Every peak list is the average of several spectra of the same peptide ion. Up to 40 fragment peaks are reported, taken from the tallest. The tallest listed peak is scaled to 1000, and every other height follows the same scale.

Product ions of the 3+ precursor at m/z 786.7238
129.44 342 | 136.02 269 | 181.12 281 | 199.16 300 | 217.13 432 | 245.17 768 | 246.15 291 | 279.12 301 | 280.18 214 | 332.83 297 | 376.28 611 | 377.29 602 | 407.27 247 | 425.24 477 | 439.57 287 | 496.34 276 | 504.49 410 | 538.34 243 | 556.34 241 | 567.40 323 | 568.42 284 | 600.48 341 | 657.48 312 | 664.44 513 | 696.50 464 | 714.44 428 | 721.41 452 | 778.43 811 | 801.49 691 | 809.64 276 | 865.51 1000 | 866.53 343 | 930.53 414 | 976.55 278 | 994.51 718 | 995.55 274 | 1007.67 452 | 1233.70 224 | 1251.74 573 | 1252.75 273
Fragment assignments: 425.24 y_3; 496.34 y_4; 567.40 y_5; 664.44 y_6; 332.83 y_6++; 721.41 y_7; 778.43 y_8; 865.51 y_9; 994.51 y_10; 245.17 b_2; 556.34 b_5; 1007.67 b_9; 504.49 b_9++; 1251.74 b_11; 407.27 y_3-H2O; 976.55 y_10-H2O; 538.34 b_5-H2O; 1233.70 b_11-H2O; 217.13 a_2; 866.53 y_9 13C; 995.55 y_10 13C; 1252.75 b_11 13C
Best match: EDPTLKPILDEIESGGPAAMM[+15.9949]K, probability 50%; or EDPTLKPILDEIESGGPAAM[+15.9949]MK, probability 50%
The site of the modification is ambiguous.

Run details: The sample was prepared from Zea mays. Fragmentation used: HCD. Fragment m/z values are accurate only to about 0.5.